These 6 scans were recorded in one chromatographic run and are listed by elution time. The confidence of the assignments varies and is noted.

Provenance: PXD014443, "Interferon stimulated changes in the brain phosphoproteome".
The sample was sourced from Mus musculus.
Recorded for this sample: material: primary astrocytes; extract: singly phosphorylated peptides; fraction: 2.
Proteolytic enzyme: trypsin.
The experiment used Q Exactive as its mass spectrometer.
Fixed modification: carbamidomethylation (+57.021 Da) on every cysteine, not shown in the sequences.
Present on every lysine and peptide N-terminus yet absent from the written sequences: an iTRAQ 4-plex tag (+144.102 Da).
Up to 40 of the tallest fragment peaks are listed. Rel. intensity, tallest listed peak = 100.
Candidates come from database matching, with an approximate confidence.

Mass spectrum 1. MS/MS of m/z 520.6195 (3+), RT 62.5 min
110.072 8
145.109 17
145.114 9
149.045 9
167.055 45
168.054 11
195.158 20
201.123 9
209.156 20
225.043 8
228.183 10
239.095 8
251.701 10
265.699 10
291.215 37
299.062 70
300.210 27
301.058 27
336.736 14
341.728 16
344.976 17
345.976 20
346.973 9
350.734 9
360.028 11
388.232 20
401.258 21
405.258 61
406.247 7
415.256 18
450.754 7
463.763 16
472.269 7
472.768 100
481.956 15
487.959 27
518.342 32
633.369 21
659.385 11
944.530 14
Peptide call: KIS[+79.9663]TEDINK (strong, 95%)
Formula: C56[13C]9H115N15[15N]3O23P; Theoretical neutral mass: 1558.8333 Da
Fragment assignments:
- y1+, 291.215
- y2+, 405.258
- y3+, 518.342
- y4+, 633.369
- b1++, 209.156
- b2++, 265.699
- y2-NH3+, 388.232
- b3-H3PO4++, 300.210
- b4-H3PO4++, 350.734
- b5-H3PO4++, 415.256
- b6-H3PO4+, 944.530
- b6-H3PO4++, 472.768
- precursor-H3PO4+++, 487.959
- whole tag, 145.109

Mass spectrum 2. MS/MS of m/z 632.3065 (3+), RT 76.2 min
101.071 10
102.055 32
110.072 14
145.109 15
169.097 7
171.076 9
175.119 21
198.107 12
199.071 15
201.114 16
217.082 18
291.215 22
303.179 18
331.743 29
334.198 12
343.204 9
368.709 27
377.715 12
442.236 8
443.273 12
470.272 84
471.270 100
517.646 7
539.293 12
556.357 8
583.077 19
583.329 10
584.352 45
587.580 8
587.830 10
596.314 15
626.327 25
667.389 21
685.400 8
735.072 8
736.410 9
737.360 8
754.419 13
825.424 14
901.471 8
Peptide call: GTPALTSEAAQSS[+79.9663]PPTR (strong, 95%)
Formula: C73[13C]3H128N22[15N]O31P; Theoretical neutral mass: 1893.8955 Da
Fragment assignments:
- y1+, 175.119
- y4+, 470.272
- b2+, 303.179
- b4+, 471.270
- b5+, 584.352
- b6+, 685.400
- b8+, 901.471
- y5-H3PO4+, 539.293
- y6-H3PO4+, 626.327
- y8-H3PO4+, 825.424
- b6-H2O+, 667.389
- b7-H2O+, 754.419
- a4+, 443.273
- a5+, 556.357
- internal PA, 169.097
- internal SE-H2O, 199.071
- internal SE, 217.082
- imm(Q), 101.071
- imm(E), 102.055
- whole tag, 145.109

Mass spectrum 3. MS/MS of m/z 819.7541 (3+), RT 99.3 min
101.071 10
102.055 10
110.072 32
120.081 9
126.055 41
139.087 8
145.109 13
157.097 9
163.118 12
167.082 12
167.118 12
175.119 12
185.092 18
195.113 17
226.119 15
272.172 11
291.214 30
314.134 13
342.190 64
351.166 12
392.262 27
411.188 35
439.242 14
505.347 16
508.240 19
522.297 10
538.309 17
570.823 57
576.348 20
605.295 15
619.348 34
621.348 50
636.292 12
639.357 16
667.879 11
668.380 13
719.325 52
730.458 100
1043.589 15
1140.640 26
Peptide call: GAS[+79.9663]PVTPSTTPPPPTDPQLTK (very strong, 99%)
Formula: C100[13C]6H174N25[15N]2O37P; Theoretical neutral mass: 2456.2444 Da
Fragment assignments:
- y1+, 291.214
- y2+, 392.262
- y3+, 505.347
- y5+, 730.458
- y8+, 1043.589
- y8++, 522.297
- y9+, 1140.640
- y9++, 570.823
- y10++, 619.348
- y11++, 667.879
- b5+, 636.292
- b3-H3PO4+, 342.190
- b4-H3PO4+, 439.242
- b5-H3PO4+, 538.309
- b6-H3PO4+, 639.357
- b6-H2O+, 719.325
- internal PS-CO, 157.097
- internal PS-H2O, 167.082
- internal PP-CO, 167.118
- internal PS, 185.092
- internal PP, 195.113
- internal PQ, 226.119
- internal PTD, 314.134
- internal PPTD, 411.188
- internal PPPTD, 508.240
- internal PPPPTD, 605.295
- imm(Q), 101.071
- whole tag, 145.109
- y11++ isotope, 668.380

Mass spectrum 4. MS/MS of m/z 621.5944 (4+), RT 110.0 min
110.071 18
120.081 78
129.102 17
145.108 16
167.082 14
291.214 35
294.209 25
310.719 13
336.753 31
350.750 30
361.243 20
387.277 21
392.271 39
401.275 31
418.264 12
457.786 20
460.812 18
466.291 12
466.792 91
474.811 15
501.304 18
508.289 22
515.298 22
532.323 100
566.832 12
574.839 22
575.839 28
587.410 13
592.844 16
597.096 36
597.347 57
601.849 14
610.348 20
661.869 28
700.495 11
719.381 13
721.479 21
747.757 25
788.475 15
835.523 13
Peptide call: GLKLTFDSSFS[+79.9663]PNTGKK (moderate, 65%); else GLKLTFDS[+79.9663]SFSPNTGKK (very weak, 15%); else GLKLTFDSS[+79.9663]FSPNTGKK (very weak, 10%)
Fragment assignments for the leading candidate:
- y1+, 291.214
- y3++, 310.719
- y4+, 721.479
- y4++, 361.243
- y5+, 835.523
- y5++, 418.264
- y6++, 466.792
- b3+, 587.410
- b3++, 294.209
- b4+, 700.495
- b4++, 350.750
- b5++, 401.275
- b6++, 474.811
- b7++, 532.323
- b8++, 575.839
- y6-H2O++, 457.786
- y7-H3PO4++, 501.304
- y8-H3PO4++, 574.839
- y10-H3PO4++, 661.869
- y11-H3PO4++, 719.381
- b5-H2O++, 392.271
- b6-NH3++, 466.291
- b8-H2O++, 566.832
- b9-H2O++, 610.348
- precursor-H3PO4++++, 597.096
- imm(F), 120.081
- whole tag, 145.108
- precursor-H3PO4++++ isotope, 597.347

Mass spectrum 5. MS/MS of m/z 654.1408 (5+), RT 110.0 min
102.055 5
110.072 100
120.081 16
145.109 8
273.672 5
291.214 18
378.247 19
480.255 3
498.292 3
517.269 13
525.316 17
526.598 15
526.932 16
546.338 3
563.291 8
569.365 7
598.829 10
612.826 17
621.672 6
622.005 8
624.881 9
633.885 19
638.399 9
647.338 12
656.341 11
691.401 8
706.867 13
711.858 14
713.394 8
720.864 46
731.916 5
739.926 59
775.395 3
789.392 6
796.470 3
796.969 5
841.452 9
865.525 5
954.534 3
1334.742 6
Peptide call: EISQSRNPS[+79.9663]VSEHLPDEKVQLFSK (moderate, 80%); else EIS[+79.9663]QSRNPSVSEHLPDEKVQLFSK (very weak, 10%); else EISQS[+79.9663]RNPSVSEHLPDEKVQLFSK (very weak, 10%)
Fragment assignments for the leading candidate:
- y1+, 291.214
- y2+, 378.247
- y3+, 525.316
- y4+, 638.399
- y6+, 865.525
- y7++, 569.365
- y8++, 633.885
- y9++, 691.401
- y10++, 739.926
- y11++, 796.470
- b7++, 480.255
- y8-H2O++, 624.881
- b9-H3PO4++, 563.291
- b10-H3PO4++, 612.826
- b11-H3PO4++, 656.341
- b12-H3PO4++, 720.864
- b13-H3PO4++, 789.392
- internal PDEKV, 713.394
- internal PDEKVQ, 841.452
- imm(E), 102.055
- imm(H), 110.072
- imm(F), 120.081
- whole tag, 145.109
- y11++ isotope, 796.969

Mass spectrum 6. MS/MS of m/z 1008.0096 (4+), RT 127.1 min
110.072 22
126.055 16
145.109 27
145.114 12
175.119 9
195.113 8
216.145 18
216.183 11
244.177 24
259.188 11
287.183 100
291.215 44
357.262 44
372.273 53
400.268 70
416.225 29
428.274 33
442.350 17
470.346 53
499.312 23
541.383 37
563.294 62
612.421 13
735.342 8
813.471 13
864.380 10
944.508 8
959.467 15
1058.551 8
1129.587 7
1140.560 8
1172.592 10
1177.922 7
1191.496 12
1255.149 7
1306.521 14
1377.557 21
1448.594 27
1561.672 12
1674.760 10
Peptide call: AAIPPPVYEEPDRPRS[+79.9663]PTGPSNSFLANMGGTVAHK (weak, 40%); else AAIPPPVY[+79.9663]EEPDRPRSPTGPSNSFLANMGGTVAHK (very weak, 25%); else AAIPPPVYEEPDRPRSPTGPS[+79.9663]NSFLANMGGTVAHK (very weak, 10%); else AAIPPPVYEEPDRPRSPTGPSNS[+79.9663]FLANMGGTVAHK (very weak, 10%); else other (very weak, 15%)
Fragment assignments for the leading candidate:
- y1+, 291.215
- y2+, 428.274
- y3+, 499.312
- y7+, 813.471
- y8+, 944.508
- y9+, 1058.551
- y10+, 1129.587
- b1+, 216.145
- b2+, 287.183
- b3+, 400.268
- a2+, 259.188
- a3+, 372.273
- internal PP, 195.113
- imm(H), 110.072
- whole tag, 145.109